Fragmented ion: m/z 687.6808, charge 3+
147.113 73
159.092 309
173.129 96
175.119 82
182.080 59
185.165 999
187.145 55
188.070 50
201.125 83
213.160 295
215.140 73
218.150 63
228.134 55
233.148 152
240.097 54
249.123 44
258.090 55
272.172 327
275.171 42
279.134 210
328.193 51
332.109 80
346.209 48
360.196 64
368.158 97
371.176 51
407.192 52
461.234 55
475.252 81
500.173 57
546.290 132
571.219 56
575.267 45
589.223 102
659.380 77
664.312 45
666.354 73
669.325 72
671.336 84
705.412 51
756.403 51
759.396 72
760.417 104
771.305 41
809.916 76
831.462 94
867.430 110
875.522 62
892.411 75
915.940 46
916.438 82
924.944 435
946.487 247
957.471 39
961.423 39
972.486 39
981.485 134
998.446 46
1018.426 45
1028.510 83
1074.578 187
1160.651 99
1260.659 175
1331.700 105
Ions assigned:
147.113: y1 +K
218.150: y2 +A
346.209: y3 +Q
475.252: y4 +E
546.290: y5 +A
659.380: y6 +L
760.417: y7 +T
831.462: y8 +A
946.487: y9 +N(deam)
1074.578: y10 +K
1260.659: y11 +W
1331.700: y12 +A
666.354: y12++
759.396: y13++ +W
809.916: y14++ +T
867.430: y15++ +D
924.944: y16++ +N(deam)
981.485: y17++ +I
213.160: b2 +VI
201.125: y2-NH3
915.940: y16-H2O++
916.438: y16-NH3++
972.486: y17-H2O++
185.165: a2
187.145: int(TL-CO)
215.140: int(TL)
332.109: int(N(deam)DT)
159.092: immonium W
Top hit: VIN(deam)DTWAWKN(deam)ATLAEQAK - 99%
Mods: deamidation on N3 and deamidation on N10; Molecular formula: C93H141N23O30; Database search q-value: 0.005

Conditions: The sample under study is from Cricetulus griseus. Sample details: strain: CHO cells; material: cells; extract: cell surface capture N-glycopeptides (biotin hydrazide, streptavidin, PNGaseF release). Digested with trypsin. Instrument = Q Exactive HF-X.